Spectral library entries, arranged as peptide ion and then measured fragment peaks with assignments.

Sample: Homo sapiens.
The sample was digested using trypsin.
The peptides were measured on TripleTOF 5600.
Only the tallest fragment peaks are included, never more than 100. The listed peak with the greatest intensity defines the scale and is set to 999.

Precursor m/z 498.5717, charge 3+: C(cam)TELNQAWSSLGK
952.489(51)
883.451(67)
852.452(67)
800.358(71)
783.305(56)
748.403(125) (y7)
748.374(135)
746.342(56)
746.311(160) (b6)
729.279(145) (b6-NH3)
704.395(67)
691.398(67)
678.397(67)
678.335(89)
677.367(999) (y6)
660.348(49) (y6-NH3)
639.312(59)
635.289(78)
634.331(200)
618.274(100)
618.238(67)
601.240(114) (b5-NH3)
590.295(117)
504.253(100)
504.212(203) (b4)
503.248(59)
491.286(443) (y5)
491.260(214)
486.231(56)
486.209(111) (b4-H2O)
483.215(56)
476.222(81)
466.320(67)
404.248(185) (y4)
393.147(81)
391.132(318) (b3)
373.662(100)
373.119(192) (b3-H2O)
363.211(56)
343.137(101)
339.182(51) (y6++)
327.173(56)
318.142(89)
317.218(67) (y3)
309.636(89)
274.123(59)
270.151(59)
261.147(56)
252.091(57)
245.130(51)
243.105(67)
234.087(67) (a2)
231.102(56)
229.125(67)
226.081(111)
204.141(78)
159.089(203) (Imm-W)
130.068(51)
120.082(92)
101.071(90) (Imm-Q)
86.098(139) (Imm-L/I)
84.045(56) (Imm-E-H2O)
Reliability: confident